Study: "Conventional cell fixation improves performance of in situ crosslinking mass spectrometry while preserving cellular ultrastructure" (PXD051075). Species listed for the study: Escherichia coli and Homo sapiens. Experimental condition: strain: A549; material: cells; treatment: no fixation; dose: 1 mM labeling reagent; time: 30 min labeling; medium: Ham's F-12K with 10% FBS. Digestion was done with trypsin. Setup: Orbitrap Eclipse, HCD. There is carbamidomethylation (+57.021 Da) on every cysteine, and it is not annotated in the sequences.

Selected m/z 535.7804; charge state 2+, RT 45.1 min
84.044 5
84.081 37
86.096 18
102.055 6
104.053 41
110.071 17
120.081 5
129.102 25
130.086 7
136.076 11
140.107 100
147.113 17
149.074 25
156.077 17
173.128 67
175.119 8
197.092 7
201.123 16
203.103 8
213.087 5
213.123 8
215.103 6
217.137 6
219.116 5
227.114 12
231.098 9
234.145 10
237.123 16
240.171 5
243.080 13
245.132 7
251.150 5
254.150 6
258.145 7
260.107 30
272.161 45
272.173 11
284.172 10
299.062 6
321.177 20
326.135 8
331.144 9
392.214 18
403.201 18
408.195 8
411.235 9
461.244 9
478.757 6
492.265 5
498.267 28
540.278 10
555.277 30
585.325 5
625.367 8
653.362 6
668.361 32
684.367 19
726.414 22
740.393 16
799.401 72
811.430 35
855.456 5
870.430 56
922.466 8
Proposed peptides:
  SK(prop)MIYASSK (0.90)
PTMs: propionylation on K2; Calculated monoisotopic mass: 1069.5478 Da; Mass error: -1.4 ppm; Observed mass: 1069.546 Da
Annotated peaks: y1 (147.113); y2 (234.145); y3 (321.177); y4 (392.214); y5 (555.277); y6 (668.361); y7 (799.401); y8++ (492.265); b2 (272.161); b3 (403.201); y1-H2O (129.102); y1-NH3 (130.086); b2-H2O (254.150); MIY internal (408.195); imm. K-NH3 (84.081); imm. L/I (86.096); imm. M (104.053); imm. Y (136.076)